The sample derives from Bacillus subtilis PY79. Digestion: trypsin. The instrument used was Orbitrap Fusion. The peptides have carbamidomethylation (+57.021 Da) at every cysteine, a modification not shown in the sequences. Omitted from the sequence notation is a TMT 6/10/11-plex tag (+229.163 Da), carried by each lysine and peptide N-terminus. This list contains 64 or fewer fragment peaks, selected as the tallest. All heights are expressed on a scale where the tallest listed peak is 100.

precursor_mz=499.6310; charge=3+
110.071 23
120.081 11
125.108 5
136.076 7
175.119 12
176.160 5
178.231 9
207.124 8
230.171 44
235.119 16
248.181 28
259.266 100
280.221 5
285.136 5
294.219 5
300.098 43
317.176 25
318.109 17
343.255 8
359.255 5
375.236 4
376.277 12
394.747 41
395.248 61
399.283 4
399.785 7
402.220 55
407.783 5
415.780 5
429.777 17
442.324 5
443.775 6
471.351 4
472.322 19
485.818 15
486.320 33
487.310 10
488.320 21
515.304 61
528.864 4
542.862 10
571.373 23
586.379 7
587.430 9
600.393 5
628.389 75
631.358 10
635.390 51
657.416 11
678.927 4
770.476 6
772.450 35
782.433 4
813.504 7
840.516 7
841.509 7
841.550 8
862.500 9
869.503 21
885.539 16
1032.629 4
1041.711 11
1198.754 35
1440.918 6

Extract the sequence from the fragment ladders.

The precursor ion at m/z 499.6310 carries charge 3+, so its neutral mass is 1495.871 Da.

Here is the y series, read from the C-terminus and starting from water plus a proton (19.018):
y1 175.119: +156.101 = R
y3 375.236: +200.117 = maybe L/I + S, or T + V; order not shown
y4 488.320: +113.084 = L/I
y5 635.390: +147.070 = F
y6 772.450: +137.060 = H
y7 869.503: +97.053 = P
Spacing between the final y ion and MH+: 627.38 = a gap of unknown composition

b ladder from the N-terminus, baseline proton = 1.007:
b2 402.220: +401.213 = maybe D + G, after taking off the terminal +229.16; order not shown
b3 515.304: +113.084 = L/I
b4 628.389: +113.085 = L/I
b6 862.500: +234.111 = maybe A + Y, or F + S, or H + P; order not shown

Result: [gap 401.213]LLPHFL[gap 200.117]R, incomplete where a mass is shown. L is written for L/I.

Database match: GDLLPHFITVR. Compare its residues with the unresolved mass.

The gap of 401.213 is [+229.1629]-GD, calculated 401.211.
The gap of 200.117 is TV, calculated 200.116.
Whole peptide: calculated 1495.871 Da, measured 1495.871.

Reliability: almost certain
Annotated peaks: imm H (110.071) | imm F (120.081) | y1 (175.119) | tag ion (230.171) | y3 (375.236) | b2 (402.220) | a3 (487.310) | y4 (488.320) | b3 (515.304) | a4 (600.393) | b4 (628.389) | y5 (635.390) | y6 (772.450) | b6 (862.500) | y7 (869.503)